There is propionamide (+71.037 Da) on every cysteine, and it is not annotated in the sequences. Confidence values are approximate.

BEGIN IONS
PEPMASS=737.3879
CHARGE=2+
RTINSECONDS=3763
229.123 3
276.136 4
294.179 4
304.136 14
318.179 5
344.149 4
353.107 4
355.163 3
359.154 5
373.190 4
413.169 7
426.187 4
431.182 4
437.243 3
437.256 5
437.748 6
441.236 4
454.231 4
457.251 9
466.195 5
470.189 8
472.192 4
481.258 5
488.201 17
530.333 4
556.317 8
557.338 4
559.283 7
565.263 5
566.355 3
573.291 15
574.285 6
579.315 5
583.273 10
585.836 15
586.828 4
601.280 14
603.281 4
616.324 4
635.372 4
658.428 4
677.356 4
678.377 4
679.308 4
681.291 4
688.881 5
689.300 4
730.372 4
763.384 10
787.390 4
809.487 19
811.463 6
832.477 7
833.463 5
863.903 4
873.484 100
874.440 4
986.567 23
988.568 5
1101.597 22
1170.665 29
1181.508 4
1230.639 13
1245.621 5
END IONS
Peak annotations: y3 at 318.179 | y5 at 530.333 | y6 at 677.356 | y8 at 873.484 | y8(2+) at 437.243 | y9 at 986.567 | y10 at 1101.597 | y11 at 1230.639 | b5 at 488.201 | b6 at 601.280 | y8-CH4SO at 809.487 | b4-H2O at 355.163 | b5-H2O at 470.189 | b6-H2O at 583.273 | a6 at 573.291 | IPVM(+15.99) internal at 457.251 | PVM(+15.99)LV internal at 556.317
Candidate sequences:
- GSVEDIPVM(+15.99)LVGNK: 0.99
Modifications: oxidation on M9
Monoisotopic mass: 1472.7545 Da
Error: +4.6 ppm
Protein: GTP-binding protein Di-Ras1 (DIRAS1, O95057)
Residues: 109-122
Protein's organism: Homo sapiens
Neutral mass: 1472.761 Da

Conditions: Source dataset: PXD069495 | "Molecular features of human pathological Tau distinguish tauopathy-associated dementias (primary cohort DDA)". Origin (species): Homo sapiens. Sample details: material: cerebral cortex; clinical group: chronic traumatic encephalopathy; extract: sarkosyl-insoluble fraction. Proteolysis was carried out with trypsin. MS/MS acquired on timsTOF Pro.